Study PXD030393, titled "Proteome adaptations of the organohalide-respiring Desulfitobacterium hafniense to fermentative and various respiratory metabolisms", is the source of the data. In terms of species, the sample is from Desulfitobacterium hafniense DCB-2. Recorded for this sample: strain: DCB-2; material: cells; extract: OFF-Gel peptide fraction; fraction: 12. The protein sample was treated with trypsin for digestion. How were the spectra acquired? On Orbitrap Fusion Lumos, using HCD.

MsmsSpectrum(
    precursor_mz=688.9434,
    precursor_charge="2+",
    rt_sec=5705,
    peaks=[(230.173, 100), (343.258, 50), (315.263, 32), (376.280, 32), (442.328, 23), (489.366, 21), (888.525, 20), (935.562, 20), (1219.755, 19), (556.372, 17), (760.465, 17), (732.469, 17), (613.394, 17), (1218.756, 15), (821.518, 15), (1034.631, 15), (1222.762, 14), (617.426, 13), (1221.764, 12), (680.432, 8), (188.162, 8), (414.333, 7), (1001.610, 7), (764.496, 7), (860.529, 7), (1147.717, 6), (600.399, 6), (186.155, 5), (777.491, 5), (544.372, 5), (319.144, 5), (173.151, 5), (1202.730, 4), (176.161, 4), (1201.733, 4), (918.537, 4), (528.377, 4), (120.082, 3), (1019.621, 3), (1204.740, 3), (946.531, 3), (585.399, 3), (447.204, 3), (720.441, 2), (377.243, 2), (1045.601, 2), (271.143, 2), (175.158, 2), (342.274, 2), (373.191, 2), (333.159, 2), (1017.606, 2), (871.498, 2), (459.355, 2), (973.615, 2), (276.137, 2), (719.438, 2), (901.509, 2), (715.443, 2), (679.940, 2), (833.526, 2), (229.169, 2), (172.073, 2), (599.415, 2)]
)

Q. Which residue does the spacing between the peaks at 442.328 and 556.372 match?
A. Observed 114.044, residue mass 114.043, matched to asparagine (N).

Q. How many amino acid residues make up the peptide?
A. Peptide length = 8 residues.

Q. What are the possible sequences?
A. (tmt)-LVNGFQLK(tmt)
Confidence: secure, 99%

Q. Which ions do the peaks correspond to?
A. 376.280 is y1; 489.366 is y2; 617.426 is y3; 764.496 is y4; 821.518 is y5; 935.562 is y6; 1034.631 is y7; 343.258 is b1; 442.328 is b2; 556.372 is b3; 613.394 is b4; 760.465 is b5; 888.525 is b6; 1001.610 is b7; 599.415 is y3-H2O; 600.399 is y3-NH3; 918.537 is y6-NH3; 1017.606 is y7-NH3; 871.498 is b6-NH3; 315.263 is a1; 414.333 is a2; 528.377 is a3; 585.399 is a4; 732.469 is a5; 860.529 is a6; 973.615 is a7; 679.940 is p-H2O++; 680.432 is p-NH3++; 172.073 is internal NG; 271.143 is internal VNG; 276.137 is internal FQ; 319.144 is internal NGF; 333.159 is internal GFQ; 447.204 is internal NGFQ; 120.082 is imm. F; 230.173 is tag ion

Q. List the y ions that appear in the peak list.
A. y1, y2, y3, y4, y5, y6 and y7.

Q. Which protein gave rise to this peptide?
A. RNA-binding protein Hfq (hfq, B8FWE3), residues 27 to 34.

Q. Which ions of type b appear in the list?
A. b1, b2, b3, b4, b5, b6 and b7.